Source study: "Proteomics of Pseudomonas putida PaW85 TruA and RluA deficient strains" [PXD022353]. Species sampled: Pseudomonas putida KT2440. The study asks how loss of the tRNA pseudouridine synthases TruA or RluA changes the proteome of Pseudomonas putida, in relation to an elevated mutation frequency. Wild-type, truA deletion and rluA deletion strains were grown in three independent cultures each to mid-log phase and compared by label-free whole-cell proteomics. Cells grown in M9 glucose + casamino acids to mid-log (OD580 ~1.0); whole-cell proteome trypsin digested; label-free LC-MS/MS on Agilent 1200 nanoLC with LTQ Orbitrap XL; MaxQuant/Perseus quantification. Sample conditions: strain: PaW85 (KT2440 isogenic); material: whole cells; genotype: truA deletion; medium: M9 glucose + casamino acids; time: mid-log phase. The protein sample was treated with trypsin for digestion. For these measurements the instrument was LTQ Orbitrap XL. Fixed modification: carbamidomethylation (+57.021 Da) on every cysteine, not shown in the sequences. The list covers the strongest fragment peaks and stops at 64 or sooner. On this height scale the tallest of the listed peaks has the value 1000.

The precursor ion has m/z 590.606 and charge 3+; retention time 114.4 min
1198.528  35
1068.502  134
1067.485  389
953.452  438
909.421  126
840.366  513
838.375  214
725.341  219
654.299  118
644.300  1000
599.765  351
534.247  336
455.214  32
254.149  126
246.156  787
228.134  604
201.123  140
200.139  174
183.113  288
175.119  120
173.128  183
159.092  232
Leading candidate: LSANWMSAAGHPGEDAR
Confidence: 99%
Next best: none close
Modifications: none; Formula: C74H112N24O25S; Calculated mass: 1768.7951 Da; Matched intensity: 66%; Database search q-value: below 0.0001; Protein: Phosphoribosylformylglycinamidine synthase (purL, Q88P16); Taxon: Pseudomonas putida; Precursor neutral mass: 1768.796 Da; Order taken from the database: L1-S2, A3-W5, S7-A8, G10-H11, P12-D15
Identified fragments:
- y1, 175.119
- y2, 246.156
- y6, 644.300
- y8, 838.375
- y9, 909.421
- y9++, 455.214
- y11, 1067.485
- y11++, 534.247
- y12, 1198.528
- y12++, 599.765
- b2, 201.123
- b2-H2O, 183.113
- b3-H2O, 254.149
- a2, 173.128
- Imm-W, 159.092
Likely interfering peptide: INIDANAMYR, 2+, precursor 590.79. Ions: b2 228.134, y5 654.299, y6 725.341, y7 840.366, y8 953.452